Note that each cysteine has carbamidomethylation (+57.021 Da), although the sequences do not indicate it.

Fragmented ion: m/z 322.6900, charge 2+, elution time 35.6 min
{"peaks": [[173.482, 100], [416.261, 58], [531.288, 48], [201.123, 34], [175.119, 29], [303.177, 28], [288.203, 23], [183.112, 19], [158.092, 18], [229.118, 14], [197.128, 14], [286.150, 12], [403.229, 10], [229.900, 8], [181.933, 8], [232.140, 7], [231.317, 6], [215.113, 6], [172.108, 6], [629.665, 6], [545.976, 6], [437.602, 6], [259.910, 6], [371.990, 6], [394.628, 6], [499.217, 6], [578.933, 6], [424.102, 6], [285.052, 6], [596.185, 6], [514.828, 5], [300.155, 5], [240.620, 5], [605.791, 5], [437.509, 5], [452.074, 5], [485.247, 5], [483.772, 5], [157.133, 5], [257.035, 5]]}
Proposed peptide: LQGAGKA
Probability correct: 0.90
Modifications: none
Molecular formula: C27H49N9O9
Calculated mass: 643.3653 Da
Precursor error: +0.2 ppm
Intensity explained: 16%
Bonds covered: 2 of 6
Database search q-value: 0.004
Source protein: SET domain-containing protein (CHLRE_03g152500v5, A0A2K3DVS8)
Observed mass: 643.365 Da
Peaks accounted for: 531.288 (y6) | 201.123 (y2-NH3) | 403.229 (y5)

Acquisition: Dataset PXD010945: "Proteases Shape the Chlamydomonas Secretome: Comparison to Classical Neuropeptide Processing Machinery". Species of origin: Chlamydomonas reinhardtii. Conditions of this sample: material: soluble secretome of mating gametes; extract: SDS-PAGE gel slice, tryptic digest. The digesting enzyme was trypsin. Instrument: Orbitrap Fusion; fragmentation: HCD.